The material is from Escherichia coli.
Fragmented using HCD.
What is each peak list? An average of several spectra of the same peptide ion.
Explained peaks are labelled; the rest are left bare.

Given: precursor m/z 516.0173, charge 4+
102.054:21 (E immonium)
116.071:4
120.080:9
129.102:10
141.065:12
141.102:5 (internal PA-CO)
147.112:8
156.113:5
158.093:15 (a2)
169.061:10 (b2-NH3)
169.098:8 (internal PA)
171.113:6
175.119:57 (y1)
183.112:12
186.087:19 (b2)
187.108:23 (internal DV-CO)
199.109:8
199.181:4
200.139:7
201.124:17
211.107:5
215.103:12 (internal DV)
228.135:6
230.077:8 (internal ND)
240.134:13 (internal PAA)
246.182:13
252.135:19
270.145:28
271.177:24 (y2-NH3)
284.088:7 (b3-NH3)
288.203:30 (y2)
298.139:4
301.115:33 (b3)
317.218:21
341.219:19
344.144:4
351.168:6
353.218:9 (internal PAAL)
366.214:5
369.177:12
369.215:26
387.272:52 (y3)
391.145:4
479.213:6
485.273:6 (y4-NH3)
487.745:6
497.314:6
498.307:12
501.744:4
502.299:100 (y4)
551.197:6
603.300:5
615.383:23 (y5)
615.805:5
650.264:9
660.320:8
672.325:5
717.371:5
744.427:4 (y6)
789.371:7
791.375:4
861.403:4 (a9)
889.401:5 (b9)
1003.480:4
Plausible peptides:
  ANDIDVPAALIDSEIDVLR + a sodium ion in place of a proton (+21.982 Da) (site open) 0.99
Source protein: Trigger factor (tig, P0A850)